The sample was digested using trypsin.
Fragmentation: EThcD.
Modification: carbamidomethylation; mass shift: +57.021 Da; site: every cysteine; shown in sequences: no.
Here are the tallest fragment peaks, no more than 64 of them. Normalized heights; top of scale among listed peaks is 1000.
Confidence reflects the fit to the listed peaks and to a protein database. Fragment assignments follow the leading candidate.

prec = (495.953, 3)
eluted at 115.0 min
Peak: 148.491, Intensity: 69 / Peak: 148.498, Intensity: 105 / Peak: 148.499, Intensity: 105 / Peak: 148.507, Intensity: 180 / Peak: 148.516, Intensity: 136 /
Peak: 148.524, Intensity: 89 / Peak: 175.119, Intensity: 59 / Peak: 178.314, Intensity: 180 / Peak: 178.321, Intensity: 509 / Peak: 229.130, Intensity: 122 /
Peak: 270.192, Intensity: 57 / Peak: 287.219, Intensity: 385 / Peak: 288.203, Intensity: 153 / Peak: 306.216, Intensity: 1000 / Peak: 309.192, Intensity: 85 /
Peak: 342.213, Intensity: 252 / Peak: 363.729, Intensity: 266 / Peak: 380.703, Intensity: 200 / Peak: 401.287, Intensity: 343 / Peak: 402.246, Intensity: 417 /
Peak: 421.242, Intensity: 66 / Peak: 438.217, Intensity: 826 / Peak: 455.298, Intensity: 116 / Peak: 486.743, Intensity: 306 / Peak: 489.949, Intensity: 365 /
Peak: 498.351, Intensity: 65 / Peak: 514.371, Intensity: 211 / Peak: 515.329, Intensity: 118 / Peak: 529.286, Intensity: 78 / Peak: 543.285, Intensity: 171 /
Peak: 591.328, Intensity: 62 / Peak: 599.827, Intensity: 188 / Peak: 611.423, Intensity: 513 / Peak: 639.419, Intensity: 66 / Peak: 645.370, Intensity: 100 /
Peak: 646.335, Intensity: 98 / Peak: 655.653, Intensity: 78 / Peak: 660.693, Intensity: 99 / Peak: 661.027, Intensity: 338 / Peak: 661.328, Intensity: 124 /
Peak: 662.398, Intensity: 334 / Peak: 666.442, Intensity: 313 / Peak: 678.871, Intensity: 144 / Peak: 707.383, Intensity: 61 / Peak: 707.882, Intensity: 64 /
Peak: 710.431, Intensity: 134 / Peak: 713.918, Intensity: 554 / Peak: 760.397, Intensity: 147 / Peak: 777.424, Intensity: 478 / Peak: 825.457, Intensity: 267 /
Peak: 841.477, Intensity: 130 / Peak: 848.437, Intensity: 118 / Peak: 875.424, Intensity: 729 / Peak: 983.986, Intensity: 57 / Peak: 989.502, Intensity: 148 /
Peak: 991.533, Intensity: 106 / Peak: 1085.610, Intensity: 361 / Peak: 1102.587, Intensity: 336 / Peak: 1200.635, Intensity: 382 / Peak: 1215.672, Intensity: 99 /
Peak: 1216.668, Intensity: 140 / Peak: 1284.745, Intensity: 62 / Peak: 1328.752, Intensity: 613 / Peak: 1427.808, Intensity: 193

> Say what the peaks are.
y1 at 175.12; y2 at 288.20; y3 at 401.29; y4 at 514.37; y5 at 611.42; y5^2 at 306.22; y6^2 at 363.73; y7 at 841.48; y7^2 at 421.24; z4 at 498.35; z6 at 710.43; z7 at 825.46; z9 at 1085.61; z10 at 1200.64; z11^2 at 678.87; b2 at 270.19; b5 at 645.37; b6 at 760.40; b6^2 at 380.70; b7 at 875.42; b7^2 at 438.22; b8^2 at 486.74; b9^2 at 543.29; b10^2 at 599.83; c2 at 287.22; c3 at 402.25; c4 at 515.33; c5 at 662.40; c6 at 777.42; c8 at 989.50; c9 at 1102.59; c10 at 1215.67; c11 at 1328.75; prec-H2O^3 at 489.95; c10 M+1 at 1216.67

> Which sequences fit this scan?
LRDLFDDPLLLR
Match confidence: 95%

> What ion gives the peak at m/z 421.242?
The annotation at m/z 421.242 is y7^2, which stands for the last 7 residues (DDPLLLR), charge 2+.

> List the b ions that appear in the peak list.
b2, b5, b6, b7, b8, b9 and b10.

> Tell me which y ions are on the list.
y1, y2, y3, y4, y5, y6 and y7.